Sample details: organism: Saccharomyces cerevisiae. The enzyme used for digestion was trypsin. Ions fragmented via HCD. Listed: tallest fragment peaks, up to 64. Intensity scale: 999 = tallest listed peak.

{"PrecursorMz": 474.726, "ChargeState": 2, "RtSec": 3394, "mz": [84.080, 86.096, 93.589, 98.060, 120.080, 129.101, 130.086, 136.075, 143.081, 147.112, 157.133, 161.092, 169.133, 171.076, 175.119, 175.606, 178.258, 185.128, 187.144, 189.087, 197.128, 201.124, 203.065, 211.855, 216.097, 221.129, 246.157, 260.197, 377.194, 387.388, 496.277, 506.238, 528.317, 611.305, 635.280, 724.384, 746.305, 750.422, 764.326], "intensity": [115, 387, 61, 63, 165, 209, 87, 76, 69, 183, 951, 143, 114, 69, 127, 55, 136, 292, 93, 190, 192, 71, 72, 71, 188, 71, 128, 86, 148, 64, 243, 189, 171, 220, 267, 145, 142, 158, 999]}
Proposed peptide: AIEEEMAR
Probability: 99%
Not ruled out: none close
Mods: none
Monoisotopic mass: 947.4382 Da
Matched intensity: 50%
Backbone bonds with an ion: 6 of 7
Residues whose order the peaks leave open: A1-I2
Peak annotations:
imm. L/I 86.096
a2 157.133
y1 175.119
b2 185.128
y2 246.157
y3 377.194
y4 506.238
y5 635.280
y6-H2O 746.305
y6 764.326